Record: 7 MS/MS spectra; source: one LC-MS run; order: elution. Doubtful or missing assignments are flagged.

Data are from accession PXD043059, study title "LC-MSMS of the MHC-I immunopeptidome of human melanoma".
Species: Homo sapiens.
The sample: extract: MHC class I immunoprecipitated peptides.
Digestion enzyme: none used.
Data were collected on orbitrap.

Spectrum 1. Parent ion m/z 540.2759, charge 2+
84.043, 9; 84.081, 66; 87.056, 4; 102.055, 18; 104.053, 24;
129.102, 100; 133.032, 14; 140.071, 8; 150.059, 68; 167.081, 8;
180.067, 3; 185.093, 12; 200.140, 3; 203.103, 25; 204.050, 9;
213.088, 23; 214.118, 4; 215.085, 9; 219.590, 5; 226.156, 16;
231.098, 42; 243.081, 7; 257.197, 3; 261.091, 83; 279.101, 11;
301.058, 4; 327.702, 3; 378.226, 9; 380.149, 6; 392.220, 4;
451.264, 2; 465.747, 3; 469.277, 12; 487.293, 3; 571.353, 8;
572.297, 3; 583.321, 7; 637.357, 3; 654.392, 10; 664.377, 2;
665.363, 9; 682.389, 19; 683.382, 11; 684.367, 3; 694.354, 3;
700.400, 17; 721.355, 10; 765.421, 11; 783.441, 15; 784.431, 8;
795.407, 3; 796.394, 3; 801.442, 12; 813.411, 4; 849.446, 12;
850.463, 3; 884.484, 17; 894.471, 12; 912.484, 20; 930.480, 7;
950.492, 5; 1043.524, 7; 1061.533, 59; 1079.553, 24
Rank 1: ETKKNVTEM
Confidence: 98%
Explained intensity: 58%
Cleavages seen: 7 of 8
Residues the ladder does not order: N5-V6
Fragment matches: 261.091 [y2-H2O]; 150.059 [y1]; 84.081 [imm. K-NH3]; 231.098 [b2]; 203.103 [a2]; 104.053 [imm. M]; 213.088 [b2-H2O]; 912.484 [b8-H2O]; 682.389 [b6-H2O]; 102.055 [a1]; 700.400 [b6]; 783.441 [b7-H2O]; 849.446 [y7]; 801.442 [b7]; 469.277 [b4-H2O]; 279.101 [y2]; 683.382 [b6-NH3]; 721.355 [y6]; 84.043 [imm. E-H2O]; 784.431 [b7-NH3]; 930.480 [b8]; 583.321 [b5-H2O]; 380.149 [y3]; 950.492 [y8]; 214.118 [internal-NV]; 87.056 [imm. N]; 392.220 [b7-H2O++]; 257.197 [internal-KK]; 465.747 [b8++]; 487.293 [b4]

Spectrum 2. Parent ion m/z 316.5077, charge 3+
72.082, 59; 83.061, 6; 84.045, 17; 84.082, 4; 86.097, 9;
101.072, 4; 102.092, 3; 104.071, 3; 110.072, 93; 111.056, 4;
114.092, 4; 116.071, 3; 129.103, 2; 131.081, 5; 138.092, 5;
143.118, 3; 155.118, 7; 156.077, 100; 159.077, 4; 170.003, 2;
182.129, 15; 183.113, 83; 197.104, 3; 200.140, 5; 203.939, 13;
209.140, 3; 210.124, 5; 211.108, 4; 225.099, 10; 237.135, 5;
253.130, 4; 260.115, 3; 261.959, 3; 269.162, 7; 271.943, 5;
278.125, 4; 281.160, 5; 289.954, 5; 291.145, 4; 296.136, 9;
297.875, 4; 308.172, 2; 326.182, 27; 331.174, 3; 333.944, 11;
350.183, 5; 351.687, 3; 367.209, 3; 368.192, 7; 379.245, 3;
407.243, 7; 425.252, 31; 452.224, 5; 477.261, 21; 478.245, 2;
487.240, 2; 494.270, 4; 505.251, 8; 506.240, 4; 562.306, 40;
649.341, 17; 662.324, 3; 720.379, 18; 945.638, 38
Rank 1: QVASHVGLH
Confidence: 99%
Explained intensity: 66%
Cleavages seen: 7 of 8
Residues the ladder does not order: Q1-V2
Fragment matches: 156.077 [y1]; 110.072 [imm. H]; 72.082 [imm. V]; 562.306 [y5]; 425.252 [y4]; 326.182 [y3]; 720.379 [y7]; 84.045 [imm. Q-NH3]; 649.341 [y6]; 225.099 [internal-SH]; 86.097 [imm. L/I]; 296.136 [internal-ASH]; 505.251 [b5-H2O]; 407.243 [y4-H2O]; 269.162 [y2]; 368.192 [b4-H2O]; 200.140 [a2]; 210.124 [b2-H2O]; 281.160 [b3-H2O]; 237.135 [internal-HV]; 131.081 [internal-AS-CO]; 101.072 [a1]; 159.077 [internal-AS]; 253.130 [b5-H2O++]; 506.240 [b5-NH3]; 211.108 [b2-NH3]; 278.125 [internal-ASH-H2O]; 197.104 [internal-SH-CO]; 662.324 [b7-NH3]; 331.174 [b7-H2O++]; 351.687 [y7-H2O++]; 209.140 [internal-HV-CO]; 308.172 [y3-H2O]

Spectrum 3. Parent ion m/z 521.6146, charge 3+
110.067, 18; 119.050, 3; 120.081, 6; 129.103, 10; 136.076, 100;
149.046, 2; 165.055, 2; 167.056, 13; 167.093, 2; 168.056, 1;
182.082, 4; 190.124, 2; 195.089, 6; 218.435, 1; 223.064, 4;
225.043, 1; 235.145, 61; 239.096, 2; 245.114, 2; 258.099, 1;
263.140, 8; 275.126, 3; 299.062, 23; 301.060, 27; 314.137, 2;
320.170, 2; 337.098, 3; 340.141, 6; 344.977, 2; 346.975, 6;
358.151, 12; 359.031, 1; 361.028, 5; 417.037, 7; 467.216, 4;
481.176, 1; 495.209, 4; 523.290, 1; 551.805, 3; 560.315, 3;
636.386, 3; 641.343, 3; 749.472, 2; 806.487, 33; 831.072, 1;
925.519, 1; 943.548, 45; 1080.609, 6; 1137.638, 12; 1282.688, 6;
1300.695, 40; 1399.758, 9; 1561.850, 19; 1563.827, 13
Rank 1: YVYGHHGIRKGLY
Confidence: 99%
Explained intensity: 63%
Cleavages seen: 9 of 12
Residues the ladder does not order: R9-L12
Fragment matches: 136.076 [imm. Y]; 235.145 [a2]; 943.548 [y8]; 1300.695 [y11]; 806.487 [y7]; 358.151 [internal-YGH]; 1137.638 [y10]; 1399.758 [y12]; 263.140 [b2]; 195.089 [internal-GH]; 1080.609 [y9]; 182.082 [y1]; 495.209 [internal-YGHH]; 275.126 [internal-HH]; 636.386 [y5]; 167.093 [internal-GH-CO]; 749.472 [y6]

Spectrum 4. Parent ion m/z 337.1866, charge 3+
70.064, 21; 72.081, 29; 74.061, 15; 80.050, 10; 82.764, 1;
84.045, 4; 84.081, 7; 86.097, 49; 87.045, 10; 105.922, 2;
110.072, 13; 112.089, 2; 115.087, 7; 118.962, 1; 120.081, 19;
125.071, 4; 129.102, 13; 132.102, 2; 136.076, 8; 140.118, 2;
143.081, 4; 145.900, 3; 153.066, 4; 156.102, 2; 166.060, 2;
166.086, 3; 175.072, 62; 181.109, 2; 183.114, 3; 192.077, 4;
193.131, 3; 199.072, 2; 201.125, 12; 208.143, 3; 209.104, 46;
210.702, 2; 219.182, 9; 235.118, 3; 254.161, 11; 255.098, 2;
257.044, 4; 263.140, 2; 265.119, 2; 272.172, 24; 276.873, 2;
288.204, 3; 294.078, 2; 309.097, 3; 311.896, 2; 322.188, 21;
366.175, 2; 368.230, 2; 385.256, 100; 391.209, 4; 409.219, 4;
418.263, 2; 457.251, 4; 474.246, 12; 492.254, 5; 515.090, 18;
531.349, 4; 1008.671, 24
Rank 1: AHISTDPRL
Confidence: 95%
Explained intensity: 49%
Cleavages seen: 6 of 8
Residues the ladder does not order: A1-H2, T5-D6
Fragment matches: 385.256 [y3]; 86.097 [imm. L/I]; 209.104 [b2]; 70.064 [imm. P]; 322.188 [b3]; 74.061 [imm. T]; 110.072 [imm. H]; 201.125 [internal-IS]; 254.161 [internal-PR]; 492.254 [b5-H2O]; 391.209 [b4-H2O]; 409.219 [b4]; 288.204 [y2]; 183.114 [internal-IS-H2O]; 193.131 [y3++]; 368.230 [y3-NH3]; 132.102 [y1]; 112.089 [imm. R-NH3]; 181.109 [a2]

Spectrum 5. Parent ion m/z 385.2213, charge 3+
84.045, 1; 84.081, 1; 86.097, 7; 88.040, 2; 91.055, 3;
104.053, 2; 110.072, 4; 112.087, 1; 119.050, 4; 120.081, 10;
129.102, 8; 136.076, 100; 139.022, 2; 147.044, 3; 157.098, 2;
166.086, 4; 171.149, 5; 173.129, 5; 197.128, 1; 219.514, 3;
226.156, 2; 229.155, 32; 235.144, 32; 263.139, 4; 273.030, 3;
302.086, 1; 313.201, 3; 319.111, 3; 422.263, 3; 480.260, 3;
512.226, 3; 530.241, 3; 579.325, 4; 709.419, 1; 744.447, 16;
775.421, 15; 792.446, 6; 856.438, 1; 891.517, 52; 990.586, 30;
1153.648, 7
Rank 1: YVVGRVGRTF
Confidence: 95%
Explained intensity: 72%
Cleavages seen: 6 of 9
Residues the ladder does not order: G4-R5, G7-T9
Fragment matches: 136.076 [imm. Y]; 891.517 [y8]; 235.144 [a2]; 990.586 [y9]; 775.421 [y7-NH3]; 120.081 [imm. F]; 129.102 [internal-VG-CO]; 1153.648 [p]; 792.446 [y7]; 166.086 [y1]; 579.325 [y5]; 263.139 [b2]; 313.201 [internal-VGR]; 480.260 [y4]; 157.098 [internal-VG]; 112.087 [imm. R-NH3]

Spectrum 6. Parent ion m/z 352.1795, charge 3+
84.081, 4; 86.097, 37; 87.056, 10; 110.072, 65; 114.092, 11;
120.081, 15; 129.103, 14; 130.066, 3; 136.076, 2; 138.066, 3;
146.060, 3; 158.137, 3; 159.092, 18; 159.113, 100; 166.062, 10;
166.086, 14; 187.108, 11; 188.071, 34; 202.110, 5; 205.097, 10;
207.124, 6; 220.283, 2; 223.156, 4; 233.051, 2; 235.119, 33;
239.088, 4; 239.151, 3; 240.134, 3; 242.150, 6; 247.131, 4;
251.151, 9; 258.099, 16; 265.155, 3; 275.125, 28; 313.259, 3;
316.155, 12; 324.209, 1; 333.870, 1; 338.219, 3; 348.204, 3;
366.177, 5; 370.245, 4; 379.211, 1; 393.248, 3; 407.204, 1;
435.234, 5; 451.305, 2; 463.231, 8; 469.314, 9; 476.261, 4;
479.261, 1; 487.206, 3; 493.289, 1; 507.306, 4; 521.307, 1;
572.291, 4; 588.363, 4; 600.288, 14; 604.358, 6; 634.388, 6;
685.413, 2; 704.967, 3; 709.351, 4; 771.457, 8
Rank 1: HHPDLHLW
Confidence: 65%
Not ruled out: something unlisted - 35%
Fragment matches: 110.072 [imm. H]; 86.097 [imm. L/I]; 275.125 [b2]; 159.092 [imm. W]; 600.288 [b5]; 205.097 [y1]; 463.231 [internal-HPDL]; 366.177 [internal-DLH]; 247.131 [a2]; 572.291 [a5]; 138.066 [b2++]; 487.206 [b4]; 479.261 [internal-DLHL]

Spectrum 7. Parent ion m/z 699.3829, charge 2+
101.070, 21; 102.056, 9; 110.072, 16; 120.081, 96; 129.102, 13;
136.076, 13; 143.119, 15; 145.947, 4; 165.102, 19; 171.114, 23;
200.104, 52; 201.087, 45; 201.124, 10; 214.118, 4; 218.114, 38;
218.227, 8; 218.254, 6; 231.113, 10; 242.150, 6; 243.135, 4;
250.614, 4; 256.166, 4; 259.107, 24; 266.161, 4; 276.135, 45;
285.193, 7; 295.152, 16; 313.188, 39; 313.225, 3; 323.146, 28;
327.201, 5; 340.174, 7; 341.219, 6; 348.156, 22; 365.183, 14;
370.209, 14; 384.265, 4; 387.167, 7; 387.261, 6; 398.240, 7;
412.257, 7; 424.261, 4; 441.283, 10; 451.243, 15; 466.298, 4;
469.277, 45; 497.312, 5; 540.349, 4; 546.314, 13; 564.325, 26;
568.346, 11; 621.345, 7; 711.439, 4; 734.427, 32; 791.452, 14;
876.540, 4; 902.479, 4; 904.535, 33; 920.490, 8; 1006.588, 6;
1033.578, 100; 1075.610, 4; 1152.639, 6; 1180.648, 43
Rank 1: AGGHKLGLGLEFQA
Confidence: 99%
Explained intensity: 69%
Cleavages seen: 9 of 13
Residues the ladder does not order: A1-H4, Q13-A14
Fragment matches: 1033.578 [b11]; 120.081 [imm. F]; 200.104 [y2-H2O]; 276.135 [internal-FQ]; 201.087 [y2-NH3]; 1180.648 [b12]; 218.114 [y2]; 904.535 [b10]; 734.427 [b8]; 323.146 [b4]; 564.325 [b6]; 171.114 [internal-LG]; 348.156 [y3-NH3]; 101.070 [a2]; 295.152 [a4]; 110.072 [imm. H]; 451.243 [b5]; 143.119 [internal-LG-CO]; 791.452 [b9]; 365.183 [y3]; 546.314 [b6-H2O]; 102.056 [imm. E]; 621.345 [b7]; 341.219 [internal-LGLG]; 876.540 [a10]; 1075.610 [y10]; 243.135 [internal-LE]; 266.161 [internal-HK]